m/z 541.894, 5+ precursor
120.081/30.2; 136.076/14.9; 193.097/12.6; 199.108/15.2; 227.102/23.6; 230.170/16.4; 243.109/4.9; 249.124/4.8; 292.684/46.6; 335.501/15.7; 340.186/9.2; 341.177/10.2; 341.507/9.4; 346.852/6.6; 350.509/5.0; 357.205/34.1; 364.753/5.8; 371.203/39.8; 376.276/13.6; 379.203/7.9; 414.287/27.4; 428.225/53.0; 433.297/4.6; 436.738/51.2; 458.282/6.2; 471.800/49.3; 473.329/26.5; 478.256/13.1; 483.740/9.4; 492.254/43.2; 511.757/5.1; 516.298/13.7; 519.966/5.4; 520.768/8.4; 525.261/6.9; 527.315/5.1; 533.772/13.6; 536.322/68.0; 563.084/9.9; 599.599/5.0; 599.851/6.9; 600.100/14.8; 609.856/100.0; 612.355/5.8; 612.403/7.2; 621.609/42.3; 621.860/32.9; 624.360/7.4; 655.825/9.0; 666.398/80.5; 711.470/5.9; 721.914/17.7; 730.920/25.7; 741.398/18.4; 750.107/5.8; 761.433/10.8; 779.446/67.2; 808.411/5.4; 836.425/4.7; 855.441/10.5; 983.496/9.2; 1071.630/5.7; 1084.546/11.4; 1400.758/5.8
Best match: [TMT6plex]-DAM[Oxidation]LENQTPELFEDVVRPK[TMT6plex] [very likely]
Modifications: a TMT 6/10/11-plex tag on the N-terminus, oxidation on M3 and a TMT 6/10/11-plex tag on K19 | Chemical formula: C113[13C]8H195N27[15N]2O38S | Calculated monoisotopic mass: 2704.4148 Da | Share of listed intensity explained: 53% | Cleavages seen: 10 of 18 | Protein match: Fatty acid synthase (FASN, A0ABI7YDG3) | Location: 2132-2150 | Species: Felis catus | Stretches of unproven order: D1-T8, V16-R17
Labelled peaks: 120.081 immonium F, 199.108 int. TP, 227.102 int. PE, 230.170 whole tag, 243.109 int. NQ, 340.186 int. PEL, 364.753 y4(2+), 376.276 y1, 414.287 y5(2+), 471.800 y6(2+), 473.329 y2, 519.966 y11(3+), 527.315 y7-H2O(2+), 536.322 y7(2+), 609.856 y8(2+), 612.355 b4-CH4SO, 612.403 y3-NH3, 666.398 y9(2+), 711.470 y4-NH3, 721.914 y10-H2O(2+), 730.920 y10(2+), 741.398 b5-CH4SO, 779.446 y11(2+), 855.441 b6-CH4SO, 983.496 b7-CH4SO, 1071.630 y7, 1084.546 b8-CH4SO

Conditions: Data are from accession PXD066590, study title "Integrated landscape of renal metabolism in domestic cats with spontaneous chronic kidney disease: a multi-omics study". The sample under study is from Felis catus. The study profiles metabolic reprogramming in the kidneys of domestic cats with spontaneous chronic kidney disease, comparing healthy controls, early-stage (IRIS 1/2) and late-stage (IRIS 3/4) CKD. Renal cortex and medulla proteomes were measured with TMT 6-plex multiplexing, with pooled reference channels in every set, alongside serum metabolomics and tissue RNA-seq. Tissue bead-beaten in RIPA, spiked with beta-lactoglobulin, reduced, alkylated, acetone precipitated, trypsin/Lys-C digested, TMT 6-plex labelled, pooled, RP and SCX cleaned; nanoLC-MS/MS on Orbitrap Fusion Lumos, three injections per TMT set. Recorded for this sample: material: kidney medulla. Digestion enzyme: trypsin. Spectra were acquired on Orbitrap Fusion Lumos.